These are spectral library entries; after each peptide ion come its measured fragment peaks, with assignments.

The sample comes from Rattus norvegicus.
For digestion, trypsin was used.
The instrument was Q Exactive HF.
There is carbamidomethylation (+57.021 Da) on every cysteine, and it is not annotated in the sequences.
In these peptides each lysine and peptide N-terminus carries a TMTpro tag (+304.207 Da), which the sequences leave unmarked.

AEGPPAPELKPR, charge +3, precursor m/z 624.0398
110.071	28
115.087	3
175.119	4 [y1]
230.170	7
233.180	4
242.186	3
255.145	3 [y2-NH3]
305.215	8 [whole tag]
323.225	6
348.257	3 [a1]
374.236	6
376.252	8 [b1]
388.289	5
451.320	9
505.295	9 [b2]
543.336	6
554.326	3
562.316	30 [b3]
572.336	3
652.304	4
659.369	5 [b4]
709.395	3
772.489	6 [internal-PELK]
799.466	6 [a6]
817.558	9 [y4]
827.458	10 [b6]
838.436	3
883.516	3
936.415	5
1017.659	10
1026.628	5 [y6-NH3]
1043.654	42 [y6]
1053.548	3 [b8]
1083.522	4
1114.692	7 [y7]
1130.744	6
1148.663	5
1153.682	4
1181.498	7
1205.683	8
1209.696	3
1211.745	24 [y8]
1267.801	3
1308.797	27 [y9]
1334.724	4
1365.819	25 [y10]
1477.793	3
1484.821	4
1494.861	14 [y11]
1531.812	6
1542.850	4
1549.831	28
1555.859	21
1559.872	18
1565.898	6
1578.828	4
1637.936	3
1640.946	3
1691.949	10
1697.976	3
1709.970	83
1713.984	58
1738.969	8
1870.104	100 [prec]
Conf.: 0.99